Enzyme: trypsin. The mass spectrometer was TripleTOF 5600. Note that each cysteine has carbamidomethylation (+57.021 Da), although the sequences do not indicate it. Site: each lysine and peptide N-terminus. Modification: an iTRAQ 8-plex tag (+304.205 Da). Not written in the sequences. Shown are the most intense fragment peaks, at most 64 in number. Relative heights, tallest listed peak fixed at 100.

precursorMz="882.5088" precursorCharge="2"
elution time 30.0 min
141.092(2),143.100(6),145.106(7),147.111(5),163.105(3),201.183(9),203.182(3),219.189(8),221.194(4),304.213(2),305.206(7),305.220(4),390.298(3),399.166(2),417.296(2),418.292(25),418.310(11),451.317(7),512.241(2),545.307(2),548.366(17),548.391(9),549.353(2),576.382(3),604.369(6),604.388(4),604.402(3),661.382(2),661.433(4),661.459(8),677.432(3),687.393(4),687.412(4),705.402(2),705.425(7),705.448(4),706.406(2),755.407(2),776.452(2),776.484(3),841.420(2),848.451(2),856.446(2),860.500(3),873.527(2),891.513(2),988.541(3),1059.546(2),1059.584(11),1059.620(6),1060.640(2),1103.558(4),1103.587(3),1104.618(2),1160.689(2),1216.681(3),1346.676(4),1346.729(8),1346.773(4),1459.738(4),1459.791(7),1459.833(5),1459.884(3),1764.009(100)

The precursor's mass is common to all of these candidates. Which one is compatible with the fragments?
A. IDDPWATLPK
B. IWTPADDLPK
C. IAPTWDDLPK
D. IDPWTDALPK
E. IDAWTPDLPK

Choice B (IWTPADDLPK).

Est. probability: 0.99
Peak annotations:
m/z 1764.009: prec
m/z 418.292: b1
m/z 548.366: y2
m/z 1059.584: y7
m/z 1346.729: y9
m/z 661.459: y3
m/z 451.317: y1
m/z 705.425: b3
m/z 604.369: b2
m/z 1103.558: b7
m/z 687.412: b3-H2O
m/z 390.298: a1
m/z 988.541: b6
m/z 677.432: a3
m/z 776.484: y4
m/z 576.382: a2
m/z 873.527: b5
m/z 891.513: y5